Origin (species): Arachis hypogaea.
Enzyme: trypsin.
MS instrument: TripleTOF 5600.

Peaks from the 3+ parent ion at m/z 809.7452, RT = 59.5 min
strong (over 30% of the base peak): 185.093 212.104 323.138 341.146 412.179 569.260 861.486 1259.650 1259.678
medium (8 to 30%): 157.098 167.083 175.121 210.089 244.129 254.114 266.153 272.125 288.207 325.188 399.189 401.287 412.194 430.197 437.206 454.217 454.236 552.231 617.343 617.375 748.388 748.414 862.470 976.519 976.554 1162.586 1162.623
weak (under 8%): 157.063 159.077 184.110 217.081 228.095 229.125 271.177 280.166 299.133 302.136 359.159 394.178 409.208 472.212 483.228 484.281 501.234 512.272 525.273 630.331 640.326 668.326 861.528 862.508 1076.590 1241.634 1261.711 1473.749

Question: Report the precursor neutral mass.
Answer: That works out to 2426.214 Da: (m/z − 1.00728) × 3.

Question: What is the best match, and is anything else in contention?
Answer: (ac)-AASSAAPNLEDVPSVDLMSELLR
P(correct): 99%

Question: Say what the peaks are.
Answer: y11 1259.68; b2 185.09; internal PN 212.10; internal PNLED 569.26; b4-H2O 341.15; b5-H2O 412.18; y7 861.49; internal DVPS 399.19; internal PNL 325.19; y1 175.12; y8 976.52; b3-H2O 254.11; b2-H2O 167.08; y10 1162.62; internal PNLE 454.24; y21+++ 748.39; b3 272.13; a2 157.10; y6 748.41; b5 430.20; y5 617.38; a3 244.13; y3 401.29; y2 288.21; internal PSVDL 512.27; b6-H2O 483.23; internal PN-CO 184.11; internal SVD 302.14; b6 501.23; y13 1473.75; y2-NH3 271.18; internal SE 217.08; y11++ 630.33; internal PNLEDV 668.33; b4 359.16; internal AS 159.08